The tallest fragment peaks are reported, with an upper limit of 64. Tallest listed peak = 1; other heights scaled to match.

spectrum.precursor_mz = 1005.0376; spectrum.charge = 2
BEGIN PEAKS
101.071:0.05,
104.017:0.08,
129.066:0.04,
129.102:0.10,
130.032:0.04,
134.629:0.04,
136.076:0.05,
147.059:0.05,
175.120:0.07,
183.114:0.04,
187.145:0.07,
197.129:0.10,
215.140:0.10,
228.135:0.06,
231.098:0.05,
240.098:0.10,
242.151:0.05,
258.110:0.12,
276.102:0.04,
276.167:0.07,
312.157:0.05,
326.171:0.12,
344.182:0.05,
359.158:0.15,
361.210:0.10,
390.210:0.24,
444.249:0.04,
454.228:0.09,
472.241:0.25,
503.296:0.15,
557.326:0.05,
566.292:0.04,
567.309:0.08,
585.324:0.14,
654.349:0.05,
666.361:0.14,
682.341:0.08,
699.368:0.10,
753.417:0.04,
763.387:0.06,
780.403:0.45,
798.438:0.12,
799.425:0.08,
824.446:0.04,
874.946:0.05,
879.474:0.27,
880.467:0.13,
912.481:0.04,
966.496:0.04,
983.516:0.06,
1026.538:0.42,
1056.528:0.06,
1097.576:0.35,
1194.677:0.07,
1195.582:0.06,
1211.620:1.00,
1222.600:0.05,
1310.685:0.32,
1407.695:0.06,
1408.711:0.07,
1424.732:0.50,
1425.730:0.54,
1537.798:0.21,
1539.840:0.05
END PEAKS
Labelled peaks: 175.120: y1; 276.167: y2; 390.210: y3; 503.296: y4; 666.361: y5; 780.403: y6; 879.474: y7; 1026.538: y8; 1097.576: y9; 1211.620: y10; 1310.685: y11; 1424.732: y12; 215.140: b2; 344.182: b3; 472.241: b4; 585.324: b5; 699.368: b6; 798.438: b7; 912.481: b8; 983.516: b9; 1407.695: y12-NH3; 197.129: b2-H2O; 326.171: b3-H2O; 454.228: b4-H2O; 567.309: b5-H2O; 682.341: b6-NH3; 966.496: b9-NH3; 187.145: a2; 444.249: a4; 228.135: int LN; 231.098: int TE; 240.098: int EQ-H2O; 242.151: int QL; 258.110: int EQ; 359.158: int TEQ; 101.071: immonium Q; 136.076: immonium Y; 1408.711: y12-NH3 iso1; 1425.730: y12 iso1
Best candidate: LTEQLNVNAFVNYINTR
Probability correct: 90%
Modifications: none
Elemental formula: C89H141N25O28
Calculated monoisotopic mass: 2008.0378 Da
Precursor error: +11.4 ppm
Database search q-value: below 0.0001
Neutral mass: 2008.061 Da
Order taken from the database: L1-T2

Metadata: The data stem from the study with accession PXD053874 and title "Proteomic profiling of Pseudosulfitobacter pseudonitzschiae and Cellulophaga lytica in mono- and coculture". The study covers Cellulophaga lytica and Pseudosulfitobacter pseudonitzschiae. Conditions of this sample: material: cells from agar colonies; medium: RMAR agar (1.2% agar). Digestion was done with trypsin. The measurements used Orbitrap Exploris 480 as the mass spectrometer and HCD for fragmentation.